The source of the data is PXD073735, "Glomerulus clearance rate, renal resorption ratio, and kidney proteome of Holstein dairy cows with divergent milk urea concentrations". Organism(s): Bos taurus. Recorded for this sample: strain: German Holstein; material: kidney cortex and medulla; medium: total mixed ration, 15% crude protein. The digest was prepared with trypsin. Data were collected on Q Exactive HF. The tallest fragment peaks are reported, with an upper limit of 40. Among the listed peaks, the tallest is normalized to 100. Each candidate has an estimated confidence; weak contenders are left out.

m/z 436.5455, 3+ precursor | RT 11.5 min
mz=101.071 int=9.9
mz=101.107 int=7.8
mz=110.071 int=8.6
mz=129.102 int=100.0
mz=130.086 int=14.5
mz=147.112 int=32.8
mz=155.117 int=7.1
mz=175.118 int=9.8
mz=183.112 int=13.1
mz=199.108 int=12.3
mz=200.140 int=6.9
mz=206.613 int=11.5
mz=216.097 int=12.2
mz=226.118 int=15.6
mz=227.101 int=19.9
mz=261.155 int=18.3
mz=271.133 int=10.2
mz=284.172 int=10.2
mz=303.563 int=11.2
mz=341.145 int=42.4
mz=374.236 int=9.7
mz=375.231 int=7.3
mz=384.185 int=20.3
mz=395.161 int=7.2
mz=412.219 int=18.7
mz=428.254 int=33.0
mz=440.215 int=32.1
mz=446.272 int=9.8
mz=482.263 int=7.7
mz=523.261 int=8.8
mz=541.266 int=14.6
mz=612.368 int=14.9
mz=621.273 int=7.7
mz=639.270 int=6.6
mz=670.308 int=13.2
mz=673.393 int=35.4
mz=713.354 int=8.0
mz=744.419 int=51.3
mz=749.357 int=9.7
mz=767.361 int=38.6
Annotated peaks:
y(1) +K	147.112
y(2) +H	284.172
y(5) +EEQ	670.308
y(6)++ +P	384.185
b(2) +PE	227.101
b(3) +N	341.145
b(4) +V	440.215
b(5) +T	541.266
b(7) +PE	767.361
y(1)-H2O	129.102
y(1)-NH3	130.086
b(5)-H2O	523.261
b(7)-H2O	749.357
a(2)	199.108
a(4)	412.219
immonium Q	101.071
immonium K	101.107
immonium H	110.071
Best hit: PENVTPEEQHK 0.99
Mass error: -0.5 ppm
Explained intensity: 57%
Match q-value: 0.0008
Peptide ends: one end was not made by the enzyme
Order not fixed by the main ion series: P1-E2, E8-Q9